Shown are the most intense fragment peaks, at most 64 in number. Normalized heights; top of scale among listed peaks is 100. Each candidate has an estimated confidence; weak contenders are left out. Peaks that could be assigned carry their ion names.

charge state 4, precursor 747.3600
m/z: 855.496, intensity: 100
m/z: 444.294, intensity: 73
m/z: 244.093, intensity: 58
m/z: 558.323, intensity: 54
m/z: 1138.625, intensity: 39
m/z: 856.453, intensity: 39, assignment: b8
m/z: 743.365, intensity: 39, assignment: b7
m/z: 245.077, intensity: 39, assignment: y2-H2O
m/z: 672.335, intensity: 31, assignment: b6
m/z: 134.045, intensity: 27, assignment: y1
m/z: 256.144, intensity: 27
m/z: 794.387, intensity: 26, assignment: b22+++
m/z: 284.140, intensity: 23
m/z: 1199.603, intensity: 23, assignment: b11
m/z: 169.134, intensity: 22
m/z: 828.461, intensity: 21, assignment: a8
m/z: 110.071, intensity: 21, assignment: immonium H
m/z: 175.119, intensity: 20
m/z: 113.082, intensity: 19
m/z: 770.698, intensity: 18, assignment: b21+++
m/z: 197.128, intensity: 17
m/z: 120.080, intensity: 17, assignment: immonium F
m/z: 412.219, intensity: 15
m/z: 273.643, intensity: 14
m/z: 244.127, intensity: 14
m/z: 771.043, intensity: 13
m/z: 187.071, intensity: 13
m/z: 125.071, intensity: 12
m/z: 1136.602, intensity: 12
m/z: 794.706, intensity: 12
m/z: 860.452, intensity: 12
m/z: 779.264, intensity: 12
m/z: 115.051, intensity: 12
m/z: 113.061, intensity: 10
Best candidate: LREGTDALLDDLGEAHHTLHDAFPVED
Probability correct: 0.90
Error: +0.2 ppm
Intensity explained: 33%
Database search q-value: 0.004
Residues whose order the peaks leave open: L1-D6, L9-D11, L12-D21, F23-E26

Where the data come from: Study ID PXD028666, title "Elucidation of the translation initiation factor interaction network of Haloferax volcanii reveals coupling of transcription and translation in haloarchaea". The sample was obtained from Haloferax volcanii. The sample: material: cytoplasmic extract, nickel affinity eluate; extract: His6-tag co-affinity isolation, tryptic digest. The protease here was trypsin. Acquisition details: instrument LTQ Orbitrap Velos, fragmentation HCD.